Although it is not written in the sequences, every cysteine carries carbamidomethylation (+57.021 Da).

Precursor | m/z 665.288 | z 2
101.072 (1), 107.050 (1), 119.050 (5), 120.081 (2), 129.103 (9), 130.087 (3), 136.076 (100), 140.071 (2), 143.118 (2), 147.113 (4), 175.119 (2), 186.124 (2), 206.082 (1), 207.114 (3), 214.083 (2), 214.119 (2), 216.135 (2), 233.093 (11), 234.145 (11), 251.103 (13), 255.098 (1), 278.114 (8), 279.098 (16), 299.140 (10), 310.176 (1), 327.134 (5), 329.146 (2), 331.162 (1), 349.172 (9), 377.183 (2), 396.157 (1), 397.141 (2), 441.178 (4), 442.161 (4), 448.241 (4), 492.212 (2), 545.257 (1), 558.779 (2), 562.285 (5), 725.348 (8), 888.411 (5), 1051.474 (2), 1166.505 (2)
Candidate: YDYYYNVDSK
Match probability: 99%
Modified residues: none
Elemental formula: C62H80N12O21
Monoisotopic mass: 1328.5561 Da
Matched intensity: 86%
Bonds covered: 9 of 9
From protein: IQ motif containing GTPase activating protein 2 (IQGAP2, F6V6L8)
Position in protein: 608-617
Residues whose order the peaks leave open: none
Labelled peaks:
129.103	y1-H2O
130.087	y1-NH3
136.076	immonium Y
147.113	y1
186.124	NV-CO internal
214.119	NV internal
216.135	y2-H2O
234.145	y2
251.103	a2
278.114	YN internal
279.098	b2
299.140	YY-CO internal
327.134	YY internal
329.146	NVD internal
331.162	y3-H2O
349.172	y3
377.183	YNV internal
441.178	YYN internal
442.161	b3
448.241	y4
492.212	YNVD internal
545.257	y5-NH3
562.285	y5
725.348	y6
888.411	y7
1051.474	y8
1166.505	y9

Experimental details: Sample origin: Equus caballus. Synovial fluid from horses with varying osteoarthritis severity was analysed by label-free proteomics, both native and after ProteoMiner depletion. The study aims to find protein markers that stratify osteoarthritis severity. Experimental condition: material: synovial fluid; extract: ProteoMiner depleted. The peptides come from proteins digested with trypsin. Mass spectrometer: Q Exactive.